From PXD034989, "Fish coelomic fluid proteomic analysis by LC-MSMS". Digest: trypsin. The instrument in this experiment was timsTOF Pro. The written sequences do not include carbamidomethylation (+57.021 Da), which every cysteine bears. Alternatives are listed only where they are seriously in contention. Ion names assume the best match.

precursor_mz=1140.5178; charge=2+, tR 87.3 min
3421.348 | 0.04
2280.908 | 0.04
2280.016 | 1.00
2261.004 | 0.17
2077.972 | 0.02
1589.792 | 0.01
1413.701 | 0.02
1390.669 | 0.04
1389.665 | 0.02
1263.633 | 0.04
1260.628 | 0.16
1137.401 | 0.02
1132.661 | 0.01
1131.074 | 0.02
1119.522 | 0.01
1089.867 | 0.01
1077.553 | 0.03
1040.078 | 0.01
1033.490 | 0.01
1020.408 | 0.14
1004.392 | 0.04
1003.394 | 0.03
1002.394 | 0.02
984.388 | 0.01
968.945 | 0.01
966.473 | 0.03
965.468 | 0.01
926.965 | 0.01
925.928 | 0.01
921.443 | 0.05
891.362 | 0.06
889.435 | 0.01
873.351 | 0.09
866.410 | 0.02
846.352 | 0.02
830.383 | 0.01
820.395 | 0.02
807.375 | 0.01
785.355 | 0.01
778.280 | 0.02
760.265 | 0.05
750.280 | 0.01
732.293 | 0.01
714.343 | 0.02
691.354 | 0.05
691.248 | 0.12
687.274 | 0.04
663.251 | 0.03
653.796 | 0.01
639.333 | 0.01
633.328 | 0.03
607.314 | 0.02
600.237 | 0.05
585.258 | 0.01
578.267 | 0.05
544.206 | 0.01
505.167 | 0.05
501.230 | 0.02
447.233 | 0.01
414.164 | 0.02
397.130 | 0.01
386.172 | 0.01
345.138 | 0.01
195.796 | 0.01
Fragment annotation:
447.23	y4
578.27	y5
691.35	y6
820.40	y7
921.44	y8
1260.63	y11
1389.67	y12
1589.79	y14
345.14	b3
505.17	b4
691.25	b5
778.28	b6
891.36	b7
1020.41	b8
760.27	b6-H2O
873.35	b7-H2O
1002.39	b8-H2O
663.25	a5
2280.02	p
1390.67	y12 M+1
Call: TNECWSIEPELTEIMANSR (confident)
Theoretical neutral mass: 2279.0198 Da | Precursor mass error: +0.5 ppm | Intensity explained: 67% | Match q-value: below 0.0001 | Source protein: Angiotensin-converting enzyme (LOC106579262, A0A1S3NGB5) | Residues the ladder does not order: T1-E3, P9-L11, A16-R19